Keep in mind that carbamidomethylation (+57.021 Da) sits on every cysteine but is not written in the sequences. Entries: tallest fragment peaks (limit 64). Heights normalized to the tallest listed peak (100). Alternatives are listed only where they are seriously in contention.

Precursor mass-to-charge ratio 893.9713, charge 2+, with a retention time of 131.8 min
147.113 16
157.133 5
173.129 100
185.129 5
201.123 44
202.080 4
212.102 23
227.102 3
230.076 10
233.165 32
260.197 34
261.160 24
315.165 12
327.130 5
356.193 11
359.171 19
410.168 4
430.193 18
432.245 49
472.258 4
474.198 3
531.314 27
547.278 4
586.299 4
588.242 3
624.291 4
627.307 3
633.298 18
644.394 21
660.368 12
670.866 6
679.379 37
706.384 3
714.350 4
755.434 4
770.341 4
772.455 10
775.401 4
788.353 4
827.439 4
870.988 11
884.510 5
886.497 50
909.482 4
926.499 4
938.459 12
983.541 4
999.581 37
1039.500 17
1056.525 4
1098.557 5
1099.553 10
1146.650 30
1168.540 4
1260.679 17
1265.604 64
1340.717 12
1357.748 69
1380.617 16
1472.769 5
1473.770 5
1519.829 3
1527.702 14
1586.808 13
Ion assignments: 147.11 = y1 | 173.13 = a2 | 201.12 = b2 | 202.08 = internal ND-CO | 212.10 = internal PN | 230.08 = internal ND | 260.20 = y2 | 315.17 = b3 | 327.13 = internal NDP | 356.19 = internal LNQ | 359.17 = internal PNF | 430.19 = b4 | 432.25 = y4 | 472.26 = internal PNFL | 474.20 = internal DPNF | 531.31 = y5 | 586.30 = internal PNFLN | 644.39 = y6 | 670.87 = y12-NH3++ | 679.38 = y12++ | 755.43 = y7-NH3 | 770.34 = b7-H2O | 772.46 = y7 | 788.35 = b7 | 886.50 = y8 | 999.58 = y9 | 1146.65 = y10 | 1260.68 = y11 | 1340.72 = y12-NH3 | 1357.75 = y12 | 1472.77 = y13 | 1473.77 = y13 isotope | 1586.81 = y14
Peptide matches: {"TVNDPNFLNQLVGDIK": 0.99}
Mods: none
Elemental formula: C79H127N21O26
Monoisotopic mass: 1785.9261 Da
Precursor error: +1.1 ppm
Share of listed intensity explained: 70%
Backbone bonds with an ion: 13 of 15
Taxon: Bdellovibrio bacteriovorus
Precursor neutral mass: 1785.928 Da
Residues whose order the peaks leave open: T1-V2, G13-D14
Likely also present: LFFDPETYDLSEVGR, 2+, precursor 894.43. Ions: 261.16 = b2 | 660.37 = y6 | 938.46 = y8 | 1039.50 = y9 | 1168.54 = y10 | 1265.60 = y11 | 1380.62 = y12 | 1527.70 = y13

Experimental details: enzyme=trypsin. Ions fragmented via HCD.